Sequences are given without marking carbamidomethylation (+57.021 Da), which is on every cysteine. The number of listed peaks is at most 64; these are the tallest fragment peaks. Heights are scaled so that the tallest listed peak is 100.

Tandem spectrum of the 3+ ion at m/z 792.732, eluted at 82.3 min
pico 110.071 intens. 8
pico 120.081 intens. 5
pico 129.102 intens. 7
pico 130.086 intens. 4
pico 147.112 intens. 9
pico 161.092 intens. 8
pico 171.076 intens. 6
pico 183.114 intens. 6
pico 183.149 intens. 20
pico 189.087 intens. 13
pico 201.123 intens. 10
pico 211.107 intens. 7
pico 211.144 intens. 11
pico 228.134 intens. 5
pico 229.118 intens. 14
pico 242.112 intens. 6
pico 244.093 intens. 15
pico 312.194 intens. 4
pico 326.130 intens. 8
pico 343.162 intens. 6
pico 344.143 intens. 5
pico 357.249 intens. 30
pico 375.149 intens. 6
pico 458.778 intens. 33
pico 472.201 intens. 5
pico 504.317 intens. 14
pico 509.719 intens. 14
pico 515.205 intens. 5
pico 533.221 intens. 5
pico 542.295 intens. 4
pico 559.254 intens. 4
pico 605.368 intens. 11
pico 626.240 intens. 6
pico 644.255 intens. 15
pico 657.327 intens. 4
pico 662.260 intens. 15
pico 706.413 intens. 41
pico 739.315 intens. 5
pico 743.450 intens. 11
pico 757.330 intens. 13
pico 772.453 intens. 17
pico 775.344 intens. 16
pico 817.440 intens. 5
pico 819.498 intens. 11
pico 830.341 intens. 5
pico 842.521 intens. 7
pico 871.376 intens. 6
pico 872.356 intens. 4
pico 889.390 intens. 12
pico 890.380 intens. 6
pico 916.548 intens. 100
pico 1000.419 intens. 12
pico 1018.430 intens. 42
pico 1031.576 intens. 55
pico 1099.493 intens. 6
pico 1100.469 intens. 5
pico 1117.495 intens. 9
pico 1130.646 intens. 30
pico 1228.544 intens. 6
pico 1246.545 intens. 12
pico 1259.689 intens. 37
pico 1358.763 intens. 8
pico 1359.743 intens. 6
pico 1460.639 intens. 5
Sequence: TSADGTEINEVEVDPITTFPLK [99%]
PTMs: none; Monoisotopic mass: 2375.1744 Da; Source protein: Collagen alpha-1(XIV) chain (Col14a1, A6HRH1); Protein positions: 571-592; Peptide ends: one end was not made by the enzyme; Residues whose order the peaks leave open: T1-S2, A3-D4, G5-T6, P20-L21
Fragment ions:
pico 110.071 intens. 8 unassigned
pico 120.081 intens. 5 imm F
pico 129.102 intens. 7 y1-H2O
pico 130.086 intens. 4 y1-NH3
pico 147.112 intens. 9 y1
pico 161.092 intens. 8 a2
pico 171.076 intens. 6 b2-H2O
pico 183.114 intens. 6 unassigned
pico 183.149 intens. 20 internal PI-CO
pico 189.087 intens. 13 b2
pico 201.123 intens. 10 internal EV-CO
pico 211.107 intens. 7 internal EV-H2O
pico 211.144 intens. 11 internal PI
pico 228.134 intens. 5 internal IN
pico 229.118 intens. 14 internal EV
pico 242.112 intens. 6 b3-H2O
pico 244.093 intens. 15 internal NE
pico 312.194 intens. 4 internal PIT
pico 326.130 intens. 8 unassigned
pico 343.162 intens. 6 internal NEV
pico 344.143 intens. 5 internal EVD
pico 357.249 intens. 30 y3
pico 375.149 intens. 6 b4
pico 458.778 intens. 33 y8++
pico 472.201 intens. 5 internal NEVE
pico 504.317 intens. 14 y4
pico 509.719 intens. 14 unassigned
pico 515.205 intens. 5 b6-H2O
pico 533.221 intens. 5 b6
pico 542.295 intens. 4 unassigned
pico 559.254 intens. 4 unassigned
pico 605.368 intens. 11 y5
pico 626.240 intens. 6 unassigned
pico 644.255 intens. 15 b7-H2O
pico 657.327 intens. 4 unassigned
pico 662.260 intens. 15 b7
pico 706.413 intens. 41 y6
pico 739.315 intens. 5 unassigned
pico 743.450 intens. 11 unassigned
pico 757.330 intens. 13 b8-H2O
pico 772.453 intens. 17 unassigned
pico 775.344 intens. 16 b8
pico 817.440 intens. 5 unassigned
pico 819.498 intens. 11 y7
pico 830.341 intens. 5 unassigned
pico 842.521 intens. 7 unassigned
pico 871.376 intens. 6 b9-H2O
pico 872.356 intens. 4 b9-NH3
pico 889.390 intens. 12 b9
pico 890.380 intens. 6 unassigned
pico 916.548 intens. 100 y8
pico 1000.419 intens. 12 b10-H2O
pico 1018.430 intens. 42 b10
pico 1031.576 intens. 55 y9
pico 1099.493 intens. 6 b11-H2O
pico 1100.469 intens. 5 b11-NH3
pico 1117.495 intens. 9 b11
pico 1130.646 intens. 30 y10
pico 1228.544 intens. 6 b12-H2O
pico 1246.545 intens. 12 b12
pico 1259.689 intens. 37 y11
pico 1358.763 intens. 8 y12
pico 1359.743 intens. 6 unassigned
pico 1460.639 intens. 5 b14

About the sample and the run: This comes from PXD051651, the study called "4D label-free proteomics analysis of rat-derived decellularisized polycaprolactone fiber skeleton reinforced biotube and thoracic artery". The biological material was derived from Rattus norvegicus. The sample: material: decellularized polycaprolactone fiber reinforced biotube. Proteolysis was carried out with trypsin. The mass spectrometer used was Orbitrap Fusion, with HCD as the fragmentation method.